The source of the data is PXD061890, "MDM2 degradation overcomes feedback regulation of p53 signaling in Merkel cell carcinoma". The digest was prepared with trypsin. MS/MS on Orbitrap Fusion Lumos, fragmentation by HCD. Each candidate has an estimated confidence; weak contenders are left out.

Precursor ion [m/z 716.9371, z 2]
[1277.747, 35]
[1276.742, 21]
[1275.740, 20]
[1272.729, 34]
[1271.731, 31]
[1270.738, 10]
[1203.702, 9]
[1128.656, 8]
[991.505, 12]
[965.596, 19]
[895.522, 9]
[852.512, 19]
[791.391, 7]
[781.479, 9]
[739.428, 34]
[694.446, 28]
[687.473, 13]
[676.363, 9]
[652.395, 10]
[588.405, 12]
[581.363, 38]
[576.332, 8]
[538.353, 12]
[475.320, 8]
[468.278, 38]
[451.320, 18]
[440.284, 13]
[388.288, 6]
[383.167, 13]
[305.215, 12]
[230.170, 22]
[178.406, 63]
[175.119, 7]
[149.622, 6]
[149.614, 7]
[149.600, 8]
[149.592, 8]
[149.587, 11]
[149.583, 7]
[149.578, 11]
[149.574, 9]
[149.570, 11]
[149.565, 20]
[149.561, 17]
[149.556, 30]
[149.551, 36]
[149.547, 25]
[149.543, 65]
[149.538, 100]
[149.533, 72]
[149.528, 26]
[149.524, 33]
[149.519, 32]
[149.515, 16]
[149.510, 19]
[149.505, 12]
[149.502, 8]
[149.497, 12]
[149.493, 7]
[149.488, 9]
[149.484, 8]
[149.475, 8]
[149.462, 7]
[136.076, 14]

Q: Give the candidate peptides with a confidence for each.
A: (+304.21)-YLISNSK(+304.21)
Estimated confidence: 0.99

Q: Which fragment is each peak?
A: 136.076 is Y immonium, 305.215 is intact tag, 440.284 is a1+, 451.320 is y1+, 468.278 is b1+, 538.353 is y2+, 581.363 is b2+, 652.395 is y3+, 694.446 is b3+, 739.428 is y4+, 781.479 is b4+, 852.512 is y5+, 895.522 is b5+, 965.596 is y6+